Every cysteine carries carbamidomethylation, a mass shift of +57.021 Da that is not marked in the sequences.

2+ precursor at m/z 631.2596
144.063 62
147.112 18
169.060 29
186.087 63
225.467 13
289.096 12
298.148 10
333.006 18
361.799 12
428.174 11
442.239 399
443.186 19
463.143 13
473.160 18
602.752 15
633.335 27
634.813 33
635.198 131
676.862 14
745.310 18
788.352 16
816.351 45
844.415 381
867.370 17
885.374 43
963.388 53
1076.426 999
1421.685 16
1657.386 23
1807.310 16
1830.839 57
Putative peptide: none found
Precursor neutral mass: 1260.505 Da

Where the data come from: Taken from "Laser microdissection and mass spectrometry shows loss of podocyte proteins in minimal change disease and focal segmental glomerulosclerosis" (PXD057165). Source organism: Homo sapiens. Enzymatic digestion was performed using trypsin. Measurements were performed with Q Exactive as the instrument.